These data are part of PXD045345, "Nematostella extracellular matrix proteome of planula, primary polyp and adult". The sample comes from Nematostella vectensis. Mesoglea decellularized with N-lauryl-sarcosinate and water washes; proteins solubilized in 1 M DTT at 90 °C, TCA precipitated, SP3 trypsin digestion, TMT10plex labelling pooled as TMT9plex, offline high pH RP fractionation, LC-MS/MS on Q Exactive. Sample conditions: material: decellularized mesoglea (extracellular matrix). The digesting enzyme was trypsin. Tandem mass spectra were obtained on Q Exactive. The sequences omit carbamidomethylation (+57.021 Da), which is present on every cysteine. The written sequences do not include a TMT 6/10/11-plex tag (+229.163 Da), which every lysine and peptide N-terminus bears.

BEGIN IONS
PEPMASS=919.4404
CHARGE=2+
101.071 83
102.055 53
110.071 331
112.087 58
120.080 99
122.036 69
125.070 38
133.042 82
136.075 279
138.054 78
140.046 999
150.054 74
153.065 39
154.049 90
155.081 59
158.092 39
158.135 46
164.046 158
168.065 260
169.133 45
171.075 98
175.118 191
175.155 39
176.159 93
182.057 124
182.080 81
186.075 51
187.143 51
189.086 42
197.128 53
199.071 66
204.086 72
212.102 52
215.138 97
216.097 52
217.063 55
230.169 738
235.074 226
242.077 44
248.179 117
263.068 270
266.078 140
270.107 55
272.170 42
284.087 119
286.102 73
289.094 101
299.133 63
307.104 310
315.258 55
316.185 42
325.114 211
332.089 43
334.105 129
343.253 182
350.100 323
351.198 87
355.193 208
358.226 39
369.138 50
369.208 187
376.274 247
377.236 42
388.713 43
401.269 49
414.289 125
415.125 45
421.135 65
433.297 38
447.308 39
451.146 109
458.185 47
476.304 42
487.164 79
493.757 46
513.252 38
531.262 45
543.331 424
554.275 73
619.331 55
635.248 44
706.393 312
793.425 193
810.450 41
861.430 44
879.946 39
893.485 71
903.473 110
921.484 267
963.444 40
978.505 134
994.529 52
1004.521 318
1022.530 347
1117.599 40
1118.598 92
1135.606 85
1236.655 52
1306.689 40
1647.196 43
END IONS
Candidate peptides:
1) LAEYSQTLTSM[+15.9949]DAY | near certain
Modifications: oxidation on M11; Monoisotopic mass: 1836.8654 Da; Precursor mass error: +0.4 ppm; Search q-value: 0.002; Observed mass: 1836.866 Da; Order taken from the database: S10-A13
Annotation:
101.07 Q immonium
102.06 E immonium
136.08 Y immonium
182.08 y1
230.17 cleaved tag
315.26 a1
316.19 TLT internal
332.09 SM[+15.9949]D-H2O internal
334.11 M[+15.9949]DA internal
343.25 b1
350.10 SM[+15.9949]D internal
414.29 b2
421.14 SM[+15.9949]DA internal
451.15 TSM[+15.9949]D internal
543.33 b3
706.39 b4
793.43 b5
893.49 a6
903.47 b6-H2O
921.48 b6
994.53 a7
1004.52 b7-H2O
1022.53 b7
1117.60 b8-H2O
1118.60 b8-NH3
1135.61 b8
1236.66 b9